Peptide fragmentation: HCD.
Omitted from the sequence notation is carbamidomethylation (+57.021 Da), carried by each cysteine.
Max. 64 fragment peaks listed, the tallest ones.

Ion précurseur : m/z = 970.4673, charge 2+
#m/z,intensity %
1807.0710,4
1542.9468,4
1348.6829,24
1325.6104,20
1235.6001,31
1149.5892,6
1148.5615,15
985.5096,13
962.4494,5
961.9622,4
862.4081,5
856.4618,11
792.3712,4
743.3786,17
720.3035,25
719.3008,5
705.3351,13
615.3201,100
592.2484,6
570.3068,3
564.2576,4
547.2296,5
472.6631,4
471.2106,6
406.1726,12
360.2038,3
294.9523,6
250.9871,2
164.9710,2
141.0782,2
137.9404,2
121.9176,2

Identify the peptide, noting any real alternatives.
GYNAWLSYELQPGTGGAR (0.99)

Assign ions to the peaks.
360.2038 [y4], 615.3201 [y7], 743.3786 [y8], 856.4618 [y9], 985.5096 [y10], 1148.5615 [y11], 1235.6001 [y12], 1348.6829 [y13], 406.1726 [b4], 592.2484 [b5], 705.3351 [b6], 792.3712 [b7], 1325.6104 [b11], 564.2576 [a5], 961.9622 [prec-NH3^2+]

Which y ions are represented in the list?
y4, y7, y8, y9, y10, y11, y12 and y13.

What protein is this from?
Protocadherin alpha-3 (PCDHA3, Q9Y5H8), residues 602 to 619; number of other genes with the same peptide: 1.